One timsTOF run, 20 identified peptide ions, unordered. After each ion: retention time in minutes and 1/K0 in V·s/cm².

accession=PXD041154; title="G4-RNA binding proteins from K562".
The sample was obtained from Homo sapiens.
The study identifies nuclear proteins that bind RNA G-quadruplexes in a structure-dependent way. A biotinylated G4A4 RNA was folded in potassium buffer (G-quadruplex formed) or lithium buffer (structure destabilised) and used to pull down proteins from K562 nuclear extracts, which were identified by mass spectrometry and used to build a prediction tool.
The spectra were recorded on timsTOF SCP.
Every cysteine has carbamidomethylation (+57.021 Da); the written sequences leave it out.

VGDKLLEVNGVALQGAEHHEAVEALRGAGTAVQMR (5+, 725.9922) RT 29.3 min; 1/K0 = 0.992
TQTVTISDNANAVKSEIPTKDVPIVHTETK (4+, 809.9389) RT 23.8 min; 1/K0 = 1.035
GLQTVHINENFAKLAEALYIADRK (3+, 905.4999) RT 36.8 min; 1/K0 = 1.128
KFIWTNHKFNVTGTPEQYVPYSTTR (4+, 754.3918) RT 27.0 min; 1/K0 = 0.898
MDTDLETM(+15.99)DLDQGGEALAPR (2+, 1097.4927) RT 27.6 min; 1/K0 = 1.176
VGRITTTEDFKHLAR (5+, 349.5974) RT 16.1 min; 1/K0 = 0.711
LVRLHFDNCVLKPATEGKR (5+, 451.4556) RT 19.3 min; 1/K0 = 0.800
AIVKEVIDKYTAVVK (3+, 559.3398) RT 27.8 min; 1/K0 = 0.824
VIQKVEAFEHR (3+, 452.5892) RT 14.1 min; 1/K0 = 0.764
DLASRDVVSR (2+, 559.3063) RT 12.9 min; 1/K0 = 0.884
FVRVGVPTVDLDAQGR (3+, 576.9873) RT 25.9 min; 1/K0 = 0.808
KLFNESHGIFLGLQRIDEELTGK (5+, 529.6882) RT 38.1 min; 1/K0 = 0.775
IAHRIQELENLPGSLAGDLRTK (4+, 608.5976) RT 29.3 min; 1/K0 = 0.919
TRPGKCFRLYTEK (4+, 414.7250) RT 12.7 min; 1/K0 = 0.754
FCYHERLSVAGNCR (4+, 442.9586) RT 15.9 min; 1/K0 = 0.792
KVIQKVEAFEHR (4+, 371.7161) RT 13.0 min; 1/K0 = 0.712
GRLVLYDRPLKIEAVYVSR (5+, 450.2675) RT 26.5 min; 1/K0 = 0.786
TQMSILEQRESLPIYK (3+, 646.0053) RT 28.0 min; 1/K0 = 0.880
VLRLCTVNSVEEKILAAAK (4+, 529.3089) RT 32.6 min; 1/K0 = 0.825
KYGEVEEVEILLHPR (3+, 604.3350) RT 30.9 min; 1/K0 = 0.891